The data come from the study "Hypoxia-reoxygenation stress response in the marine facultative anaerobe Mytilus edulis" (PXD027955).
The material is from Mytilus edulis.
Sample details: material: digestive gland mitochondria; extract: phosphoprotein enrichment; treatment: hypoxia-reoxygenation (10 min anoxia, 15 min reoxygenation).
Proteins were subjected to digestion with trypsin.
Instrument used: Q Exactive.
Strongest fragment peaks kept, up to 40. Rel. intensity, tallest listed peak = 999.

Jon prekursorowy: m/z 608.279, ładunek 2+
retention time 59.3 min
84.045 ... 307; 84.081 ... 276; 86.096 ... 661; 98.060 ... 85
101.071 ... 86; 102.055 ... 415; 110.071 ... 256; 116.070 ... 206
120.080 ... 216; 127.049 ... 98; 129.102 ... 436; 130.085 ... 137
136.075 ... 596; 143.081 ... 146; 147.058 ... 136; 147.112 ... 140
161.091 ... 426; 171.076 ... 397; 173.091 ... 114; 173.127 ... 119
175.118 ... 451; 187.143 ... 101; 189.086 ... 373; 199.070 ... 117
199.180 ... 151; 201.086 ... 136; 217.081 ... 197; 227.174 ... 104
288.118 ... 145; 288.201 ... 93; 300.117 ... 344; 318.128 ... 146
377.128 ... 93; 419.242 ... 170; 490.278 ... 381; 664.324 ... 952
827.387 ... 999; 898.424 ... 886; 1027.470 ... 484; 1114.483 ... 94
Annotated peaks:
* 175.118 = y1 +R
* 288.201 = y2 +I
* 419.242 = y3 +M
* 490.278 = y4 +A
* 664.324 = y5 +C(pam)
* 827.387 = y6 +Y
* 898.424 = y7 +A
* 1027.470 = y8 +E
* 189.086 = b2 +TS
* 318.128 = b3 +E
* 171.076 = b2-H2O
* 300.117 = b3-H2O
* 161.091 = a2
* 173.091 = EA-CO internal
* 199.070 = SE-H2O internal
* 201.086 = EA internal
* 217.081 = SE internal
* 288.118 = SEA internal
* 377.128 = C(pam)AM internal
* 84.045 = imm. E-H2O
* 86.096 = imm. L/I
* 102.055 = imm. E
* 136.075 = imm. Y
Putative peptide: TSEAYC(pam)AMIR
Match probability: 90%
Next best: n/a
Mods: propionamide on C6
Explained intensity: 76%
Cleavages seen: 8 of 9
Protein match: Small ribosomal subunit protein mS39 (MEDL_55204, A0A8S3UPG8)
Species: Mytilus edulis
Observed mass: 1214.543 Da
Residues the ladder does not order: T1-S2